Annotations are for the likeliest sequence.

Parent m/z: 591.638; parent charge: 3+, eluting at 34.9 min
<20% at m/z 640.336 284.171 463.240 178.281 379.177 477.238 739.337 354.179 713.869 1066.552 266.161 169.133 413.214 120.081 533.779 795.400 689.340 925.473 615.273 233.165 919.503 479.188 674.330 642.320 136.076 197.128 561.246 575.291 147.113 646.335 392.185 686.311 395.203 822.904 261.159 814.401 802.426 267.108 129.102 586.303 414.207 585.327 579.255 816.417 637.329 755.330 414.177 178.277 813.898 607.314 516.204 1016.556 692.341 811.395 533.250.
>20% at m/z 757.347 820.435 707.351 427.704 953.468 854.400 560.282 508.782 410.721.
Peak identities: [(147.113, "y1+ +K"), (284.171, "y2+ +H"), (413.214, "y3+ +E"), (560.282, "y4+ +F"), (707.351, "y5+ +F"), (354.179, "y5++"), (820.435, "y6+ +L"), (410.721, "y6++"), (919.503, "y7+ +V"), (1016.556, "y8+ +P"), (508.782, "y8++"), (642.320, "b6+"), (757.347, "b7+ +D"), (379.177, "b7++"), (854.400, "b8+ +P"), (427.704, "b8++"), (953.468, "b9+ +V"), (477.238, "b9++"), (1066.552, "b10+ +L"), (533.779, "b10++"), (607.314, "b11++ +F"), (813.898, "b14++ +FEH"), (129.102, "y1-H2O+"), (266.161, "y2-H2O+"), (395.203, "y3-H2O+"), (689.340, "y5-H2O+"), (802.426, "y6-H2O+"), (739.337, "b7-H2O+"), (925.473, "a9+"), (169.133, "int PV-CO"), (197.128, "int PV"), (233.165, "int LF-CO"), (261.159, "int LF"), (267.108, "int EH"), (414.177, "int FEH"), (516.204, "int RDED"), (561.246, "int FFEH"), (120.081, "Imm-F"), (814.401, "b14++ isotope")]
First choice: AAVRDEDPVLFFEHK
Estimated confidence: 99%
Modifications: none; Calculated monoisotopic mass: 1771.8893 Da; Explained intensity: 83%; Species: Bacillus subtilis; Stretches of unproven order: A1-E6

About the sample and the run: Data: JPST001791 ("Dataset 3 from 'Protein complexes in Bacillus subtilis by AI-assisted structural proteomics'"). Sample source (organism): Bacillus subtilis subsp. subtilis str. 168. Conditions of this sample: strain: 168; material: cells, soluble proteome; treatment: in-cell crosslinking with DSSO; extract: crosslinked peptides enriched by cation exchange and size exclusion chromatography. Cleaved with trypsin. Acquisition was done on Orbitrap Fusion Lumos.